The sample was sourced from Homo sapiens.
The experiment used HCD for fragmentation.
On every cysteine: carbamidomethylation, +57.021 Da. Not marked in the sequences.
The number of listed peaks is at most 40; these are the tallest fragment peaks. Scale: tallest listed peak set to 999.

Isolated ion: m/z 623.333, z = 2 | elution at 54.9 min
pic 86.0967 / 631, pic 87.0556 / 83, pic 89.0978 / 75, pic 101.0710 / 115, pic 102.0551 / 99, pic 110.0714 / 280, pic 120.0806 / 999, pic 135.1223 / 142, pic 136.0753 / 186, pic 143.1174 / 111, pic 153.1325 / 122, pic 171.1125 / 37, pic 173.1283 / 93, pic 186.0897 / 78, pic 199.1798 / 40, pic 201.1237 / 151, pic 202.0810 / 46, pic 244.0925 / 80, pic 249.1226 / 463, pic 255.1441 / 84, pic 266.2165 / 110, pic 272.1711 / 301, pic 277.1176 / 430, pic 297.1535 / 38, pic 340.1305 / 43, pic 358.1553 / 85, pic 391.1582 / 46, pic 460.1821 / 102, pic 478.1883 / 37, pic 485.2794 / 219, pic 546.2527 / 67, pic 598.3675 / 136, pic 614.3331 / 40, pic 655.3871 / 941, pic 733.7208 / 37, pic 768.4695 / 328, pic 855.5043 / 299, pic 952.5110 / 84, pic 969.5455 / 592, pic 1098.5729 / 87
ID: FENSLGINVPR - 0.99
Modifications: none | Monoisotopic mass: 1244.6513 Da | Intensity explained: 82% | Protein: UTP--glucose-1-phosphate uridylyltransferase (UGP2, Q16851)
Assignments: 120.0806 = immonium F, 655.3871 = y6, 86.0967 = immonium L/I, 969.5455 = y9, 249.1226 = a2, 277.1176 = b2, 768.4695 = y7, 272.1711 = y2, 855.5043 = y8, 485.2794 = y4, 201.1237 = internal-SL, 598.3675 = y5, 143.1174 = internal-LG-CO, 460.1821 = b4-H2O, 102.0551 = immonium E, 173.1283 = internal-SL-CO, 1098.5729 = y10, 952.5110 = y9-NH3, 255.1441 = y2-NH3, 87.0556 = immonium N, 244.0925 = internal-EN, 391.1582 = b3, 202.0810 = internal-NS, 614.3331 = precursor-H2O++, 171.1125 = internal-LG, 478.1883 = b4